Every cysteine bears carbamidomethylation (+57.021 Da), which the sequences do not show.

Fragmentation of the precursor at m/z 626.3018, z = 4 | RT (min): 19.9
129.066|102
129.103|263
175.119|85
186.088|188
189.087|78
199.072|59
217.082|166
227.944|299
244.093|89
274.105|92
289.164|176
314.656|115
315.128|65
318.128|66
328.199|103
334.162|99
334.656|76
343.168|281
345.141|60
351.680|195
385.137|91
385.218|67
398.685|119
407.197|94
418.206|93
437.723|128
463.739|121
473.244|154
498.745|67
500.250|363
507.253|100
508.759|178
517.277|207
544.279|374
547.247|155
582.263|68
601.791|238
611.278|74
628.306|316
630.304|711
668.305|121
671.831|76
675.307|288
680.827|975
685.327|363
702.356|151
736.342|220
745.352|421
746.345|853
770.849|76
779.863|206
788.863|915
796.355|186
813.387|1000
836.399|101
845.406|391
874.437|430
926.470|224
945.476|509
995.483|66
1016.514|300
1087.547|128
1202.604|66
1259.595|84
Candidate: KGAAGDQGQLSETGDAAAKAQEENR
Chance of being right: 0.99
Precursor mass error: +1.5 ppm
Cleavages seen: 21 of 24
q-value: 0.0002
Source protein: B-cell receptor-associated protein (Bcap31, A0AAX6SFM9)
Taxon: Heterocephalus glaber
Neutral mass: 2501.178 Da
Annotation:
129.066|102 [int GA]
129.103|263 [n/a]
175.119|85 [y1]
186.088|188 [int QG]
189.087|78 [int SE-CO]
199.072|59 [int SE-H2O]
217.082|166 [int SE]
227.944|299 [n/a]
244.093|89 [int DQ]
274.105|92 [int TGD]
289.164|176 [y2]
314.656|115 [b7++]
315.128|65 [int AAGD]
318.128|66 [int SET]
328.199|103 [b4]
334.162|99 [b8-H2O++]
334.656|76 [b8-NH3++]
343.168|281 [b8++]
345.141|60 [int TGDA]
351.680|195 [n/a]
385.137|91 [n/a]
385.218|67 [b5]
398.685|119 [b9-NH3++]
407.197|94 [b9++]
418.206|93 [y3]
437.723|128 [y7++]
463.739|121 [b10++]
473.244|154 [y8++]
498.745|67 [b11-NH3++]
500.250|363 [b6]
507.253|100 [b11++]
508.759|178 [y9++]
517.277|207 [n/a]
544.279|374 [y10++]
547.247|155 [y4]
582.263|68 [n/a]
601.791|238 [y11++]
611.278|74 [b7-NH3]
628.306|316 [b7]
630.304|711 [y12++]
668.305|121 [b8-NH3]
671.831|76 [n/a]
675.307|288 [y5]
680.827|975 [y13++]
685.327|363 [b8]
702.356|151 [n/a]
736.342|220 [y14-H2O++]
745.352|421 [y14++]
746.345|853 [y6]
770.849|76 [b17-NH3++]
779.863|206 [y15-H2O++]
788.863|915 [y15++]
796.355|186 [b9-NH3]
813.387|1000 [b9]
836.399|101 [y16-H2O++]
845.406|391 [y16++]
874.437|430 [y7]
926.470|224 [b10]
945.476|509 [y8]
995.483|66 [b11-H2O]
1016.514|300 [y9]
1087.547|128 [y10]
1202.604|66 [n/a]
1259.595|84 [y12]

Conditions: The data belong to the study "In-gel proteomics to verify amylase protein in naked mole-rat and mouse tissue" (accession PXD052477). Organisms in this study: Mus musculus and Heterocephalus glaber. Sample conditions: extract: in-gel tryptic digest. The protease here was trypsin. Spectra from Orbitrap Exploris 480, fragmentation method HCD.